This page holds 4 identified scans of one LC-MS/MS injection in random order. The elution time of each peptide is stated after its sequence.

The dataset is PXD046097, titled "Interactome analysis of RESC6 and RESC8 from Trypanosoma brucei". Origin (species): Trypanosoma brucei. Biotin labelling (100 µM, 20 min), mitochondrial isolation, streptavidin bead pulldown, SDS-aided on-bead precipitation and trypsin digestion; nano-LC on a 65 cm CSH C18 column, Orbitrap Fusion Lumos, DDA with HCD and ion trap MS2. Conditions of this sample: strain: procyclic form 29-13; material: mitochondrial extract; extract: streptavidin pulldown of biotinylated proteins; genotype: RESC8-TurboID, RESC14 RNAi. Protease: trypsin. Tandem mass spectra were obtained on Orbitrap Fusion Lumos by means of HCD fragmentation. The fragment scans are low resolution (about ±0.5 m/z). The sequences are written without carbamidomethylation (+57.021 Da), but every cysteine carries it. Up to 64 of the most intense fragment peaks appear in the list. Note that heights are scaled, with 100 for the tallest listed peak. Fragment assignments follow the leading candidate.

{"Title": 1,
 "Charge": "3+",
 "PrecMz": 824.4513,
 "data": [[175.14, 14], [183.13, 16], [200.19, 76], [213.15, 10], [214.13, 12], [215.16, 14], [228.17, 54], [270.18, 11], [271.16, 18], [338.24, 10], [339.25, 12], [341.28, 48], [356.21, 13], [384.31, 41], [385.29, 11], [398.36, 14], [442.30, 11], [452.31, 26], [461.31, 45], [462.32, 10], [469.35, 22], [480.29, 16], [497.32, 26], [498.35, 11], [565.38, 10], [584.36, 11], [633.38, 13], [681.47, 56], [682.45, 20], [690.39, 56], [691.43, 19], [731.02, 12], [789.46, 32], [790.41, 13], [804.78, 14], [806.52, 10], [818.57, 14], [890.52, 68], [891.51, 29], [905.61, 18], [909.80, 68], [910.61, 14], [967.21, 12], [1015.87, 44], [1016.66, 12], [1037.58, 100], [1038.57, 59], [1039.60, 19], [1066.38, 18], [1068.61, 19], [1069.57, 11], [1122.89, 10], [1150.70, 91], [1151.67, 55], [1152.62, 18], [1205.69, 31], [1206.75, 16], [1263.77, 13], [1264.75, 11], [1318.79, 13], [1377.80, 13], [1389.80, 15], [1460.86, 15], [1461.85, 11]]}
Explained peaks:
- 175.14: y1+ +R
- 584.36: y5+
- 681.47: y6+ +P
- 905.61: y8+ +SH
- 1068.61: y9+ +Y
- 1205.69: y10+ +H
- 1318.79: y11+ +L
- 1389.80: y12+ +A
- 1460.86: y13+ +A
- 731.02: y13++
- 804.78: y14++ +F
- 909.80: y16++ +PL
- 967.21: y17++ +D
- 1015.87: y18++ +P
- 1066.38: y19++ +T
- 1122.89: y20++ +L
- 228.17: b2+ +NL
- 341.28: b3+ +L
- 442.30: b4+ +T
- 356.21: y3-H2O+
- 469.35: y4-H2O+
- 200.19: a2+
- 682.45: y6+ isotope
- 1069.57: y9+ isotope
- 1206.75: y10+ isotope
- 1461.85: y13+ isotope
Peptide call: NLLTPDPLFAALHYSHPPLAQR [secure]
tR = 64.4 min

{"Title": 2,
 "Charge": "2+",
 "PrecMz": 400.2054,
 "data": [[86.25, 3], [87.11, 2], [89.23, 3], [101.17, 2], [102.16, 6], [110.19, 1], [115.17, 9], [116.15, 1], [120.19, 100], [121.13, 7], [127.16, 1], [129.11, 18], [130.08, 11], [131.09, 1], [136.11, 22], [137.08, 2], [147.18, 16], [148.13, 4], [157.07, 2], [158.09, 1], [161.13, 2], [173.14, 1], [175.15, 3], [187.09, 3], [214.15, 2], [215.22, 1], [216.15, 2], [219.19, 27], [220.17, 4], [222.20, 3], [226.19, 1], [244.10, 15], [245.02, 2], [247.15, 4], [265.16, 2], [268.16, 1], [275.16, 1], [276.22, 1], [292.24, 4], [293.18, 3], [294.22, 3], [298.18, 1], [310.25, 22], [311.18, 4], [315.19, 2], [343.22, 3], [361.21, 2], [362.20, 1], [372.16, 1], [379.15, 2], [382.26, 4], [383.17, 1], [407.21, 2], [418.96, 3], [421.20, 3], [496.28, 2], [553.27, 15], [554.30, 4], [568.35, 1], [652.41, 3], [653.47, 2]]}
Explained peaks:
- 147.18: y1+ +K
- 310.25: y2+ +Y
- 496.28: y4+ +GE
- 553.27: y5+ +G
- 652.41: y6+ +V
- 247.15: b2+ +FV
- 129.11: y1-H2O+
- 292.24: y2-H2O+
- 421.20: y3-H2O+
- 343.22: b4-H2O+
- 219.19: a2+
- 136.11: imm Y
- 554.30: y5+ isotope
Peptide call: FVGGEYK [secure]
tR = 26.4 min

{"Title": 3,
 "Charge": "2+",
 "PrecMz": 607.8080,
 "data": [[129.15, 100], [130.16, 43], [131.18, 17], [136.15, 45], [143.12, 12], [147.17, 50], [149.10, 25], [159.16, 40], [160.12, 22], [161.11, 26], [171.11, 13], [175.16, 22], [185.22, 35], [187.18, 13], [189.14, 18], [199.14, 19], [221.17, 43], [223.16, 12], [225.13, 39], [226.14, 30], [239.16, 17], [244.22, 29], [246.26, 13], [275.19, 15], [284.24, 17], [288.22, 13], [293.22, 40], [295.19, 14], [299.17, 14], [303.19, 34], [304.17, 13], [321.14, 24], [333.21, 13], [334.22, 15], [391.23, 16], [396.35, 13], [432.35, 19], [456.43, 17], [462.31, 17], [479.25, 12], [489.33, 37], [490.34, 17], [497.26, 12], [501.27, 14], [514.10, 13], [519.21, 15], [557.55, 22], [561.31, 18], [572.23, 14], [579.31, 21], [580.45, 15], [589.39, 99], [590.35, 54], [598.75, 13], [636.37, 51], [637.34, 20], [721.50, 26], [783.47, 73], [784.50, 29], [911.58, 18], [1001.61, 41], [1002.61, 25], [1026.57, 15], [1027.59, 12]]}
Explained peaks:
- 147.17: y1+ +K
- 246.26: y2+ +V
- 303.19: y3+ +G
- 489.33: y5+ +GE
- 636.37: y6+ +F
- 783.47: y7+ +F
- 911.58: y8+ +K
- 456.43: y8++
- 1026.57: y9+ +D
- 557.55: y10++ +S
- 189.14: b2+ +TS
- 304.17: b3+ +D
- 579.31: b5+ +KF
- 129.15: y1-H2O+
- 171.11: b2-H2O+
- 561.31: b5-H2O+
- 161.11: a2+
- 432.35: y4+ or b4+
- 598.75: p-H2O++
- 637.34: y6+ isotope
- 784.50: y7+ isotope
- 1027.59: y9+ isotope
Peptide call: TSDKFFGEGVK [secure]
tR = 33.7 min

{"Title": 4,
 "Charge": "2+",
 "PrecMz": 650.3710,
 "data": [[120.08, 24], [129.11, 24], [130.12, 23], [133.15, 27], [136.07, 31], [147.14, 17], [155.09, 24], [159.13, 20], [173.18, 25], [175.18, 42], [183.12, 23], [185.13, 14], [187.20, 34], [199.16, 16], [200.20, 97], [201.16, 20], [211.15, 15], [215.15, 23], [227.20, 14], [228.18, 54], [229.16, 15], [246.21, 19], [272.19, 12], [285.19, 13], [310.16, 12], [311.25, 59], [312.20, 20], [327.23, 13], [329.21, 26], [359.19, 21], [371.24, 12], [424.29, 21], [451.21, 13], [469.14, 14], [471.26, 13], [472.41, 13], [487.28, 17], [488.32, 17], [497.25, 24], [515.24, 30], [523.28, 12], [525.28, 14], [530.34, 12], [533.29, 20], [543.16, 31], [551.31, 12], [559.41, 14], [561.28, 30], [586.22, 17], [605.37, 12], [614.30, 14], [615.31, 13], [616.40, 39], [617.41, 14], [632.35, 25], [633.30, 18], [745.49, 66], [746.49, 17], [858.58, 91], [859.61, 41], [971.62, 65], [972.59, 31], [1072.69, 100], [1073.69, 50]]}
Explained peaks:
- 175.18: y1+ +R
- 246.21: y2+ +A
- 359.19: y3+ +L
- 488.32: y4+ +E
- 616.40: y5+ +Q
- 745.49: y6+ +E
- 858.58: y7+ +L
- 971.62: y8+ +L
- 1072.69: y9+ +T
- 228.18: b2+ +NL
- 329.21: b3+ +T
- 211.15: b2-NH3+
- 311.25: b3-H2O+
- 424.29: b4-H2O+
- 200.20: a2+
- 617.41: y5+ isotope
- 746.49: y6+ isotope
- 859.61: y7+ isotope
- 972.59: y8+ isotope
- 1073.69: y9+ isotope
Peptide call: NLTLLEQELAR [secure]
tR = 56.1 min